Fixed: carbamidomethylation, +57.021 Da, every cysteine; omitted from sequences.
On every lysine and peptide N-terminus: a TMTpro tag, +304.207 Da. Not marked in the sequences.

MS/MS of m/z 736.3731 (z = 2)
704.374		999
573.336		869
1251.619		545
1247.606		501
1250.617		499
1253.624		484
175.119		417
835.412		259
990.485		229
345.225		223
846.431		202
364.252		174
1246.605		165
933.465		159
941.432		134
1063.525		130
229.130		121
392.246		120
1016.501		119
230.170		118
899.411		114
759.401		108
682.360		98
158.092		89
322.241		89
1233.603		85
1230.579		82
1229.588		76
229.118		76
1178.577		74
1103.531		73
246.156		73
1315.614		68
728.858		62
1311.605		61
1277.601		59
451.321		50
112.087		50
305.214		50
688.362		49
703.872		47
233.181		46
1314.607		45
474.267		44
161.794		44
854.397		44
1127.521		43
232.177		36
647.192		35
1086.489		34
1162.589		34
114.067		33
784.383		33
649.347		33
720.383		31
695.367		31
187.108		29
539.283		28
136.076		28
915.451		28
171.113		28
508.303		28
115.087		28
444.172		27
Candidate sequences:
1) SM[Oxidation]SSADVEVAR, probability 0.99
Modified residues: oxidation on M2
Formula: C53[13C]7H103N15[15N]2O23S
Calculated monoisotopic mass: 1470.7309 Da
Precursor mass error: +0.5 ppm
Share of listed intensity explained: 52%
Protein: Isoform 5 of BAR/IMD domain-containing adapter protein 2 (BAIAP2, Q9UQB8-5)
Position in protein: 509-519
Species: Homo sapiens
Measured neutral mass: 1470.732 Da
Ions assigned: y(1) at 175.119, y(2) at 246.156, y(3) at 345.225, y(4) at 474.267, y(5) at 573.336, y(6) at 688.362, y(7) at 759.401, y(8) at 846.431, y(9) at 933.465, b(1) at 392.246, b(2) at 539.283, b(5) at 784.383, b(6) at 899.411, b(8) at 1127.521, y(1)-NH3 at 158.092, y(2)-NH3 at 229.130, y(9)-H2O at 915.451, y(10)-CH4SO at 1016.501, b(4)-CH4SO at 649.347, b(5)-CH4SO at 720.383, b(6)-CH4SO at 835.412, b(8)-CH4SO at 1063.525, b(9)-CH4SO at 1162.589, a(1) at 364.252, p-CH4SO++ at 704.374, R-NH3 immonium at 112.087, intact tag at 305.214

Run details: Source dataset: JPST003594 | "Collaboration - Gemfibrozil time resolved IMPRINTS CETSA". The sample analysed here came from Homo sapiens. Sample details: strain: PC3; fraction: 18. The digestion used trypsin. Spectra were acquired by HCD fragmentation; the instrument was Q Exactive.